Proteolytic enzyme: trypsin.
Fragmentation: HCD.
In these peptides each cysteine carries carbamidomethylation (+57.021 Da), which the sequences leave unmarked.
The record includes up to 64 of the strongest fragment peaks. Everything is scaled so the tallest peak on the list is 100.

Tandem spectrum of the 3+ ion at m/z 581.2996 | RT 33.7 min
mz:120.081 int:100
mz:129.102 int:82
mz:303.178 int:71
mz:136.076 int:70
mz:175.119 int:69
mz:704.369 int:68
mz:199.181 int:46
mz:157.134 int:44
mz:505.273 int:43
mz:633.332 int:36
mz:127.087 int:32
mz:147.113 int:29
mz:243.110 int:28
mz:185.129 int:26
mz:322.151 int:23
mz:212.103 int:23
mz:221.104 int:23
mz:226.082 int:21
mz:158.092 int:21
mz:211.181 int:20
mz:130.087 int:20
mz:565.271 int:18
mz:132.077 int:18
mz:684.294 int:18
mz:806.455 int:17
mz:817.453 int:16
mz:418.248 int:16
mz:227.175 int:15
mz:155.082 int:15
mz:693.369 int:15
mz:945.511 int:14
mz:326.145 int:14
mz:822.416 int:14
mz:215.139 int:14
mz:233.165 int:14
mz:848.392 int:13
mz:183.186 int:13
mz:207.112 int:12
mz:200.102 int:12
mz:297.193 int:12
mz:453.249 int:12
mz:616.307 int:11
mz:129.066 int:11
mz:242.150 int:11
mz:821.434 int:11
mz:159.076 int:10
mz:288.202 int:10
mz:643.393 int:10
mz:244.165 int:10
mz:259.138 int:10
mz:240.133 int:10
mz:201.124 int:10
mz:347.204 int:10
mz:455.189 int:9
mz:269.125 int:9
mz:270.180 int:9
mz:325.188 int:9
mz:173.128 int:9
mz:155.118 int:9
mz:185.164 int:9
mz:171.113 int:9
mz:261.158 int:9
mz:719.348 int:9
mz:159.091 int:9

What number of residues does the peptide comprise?
Residues: 18.

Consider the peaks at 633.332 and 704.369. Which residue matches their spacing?
A difference of 71.037 is observed; it matches alanine (A), residue mass 71.037.

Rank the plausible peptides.
NQTEPGGLGAIAQSAATR
Confidence in the match: 99%

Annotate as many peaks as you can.
158.09 -> y1-NH3, 175.12 -> y1, 212.10 -> int(PGG), 226.08 -> b2-NH3, 242.15 -> int(LGA), 243.11 -> b2, 259.14 -> y2-NH3, 325.19 -> int(PGGL), 326.15 -> b3-H2O, 347.20 -> y3, 453.25 -> int(PGGLGA), 455.19 -> b4-H2O, 505.27 -> y5, 616.31 -> y6-NH3, 633.33 -> y6, 684.29 -> b7, 704.37 -> y7, 817.45 -> y8, 945.51 -> y10

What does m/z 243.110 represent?
You are looking at b2 at m/z 243.110, which corresponds to the first 2 residues (NQ), charge 1+.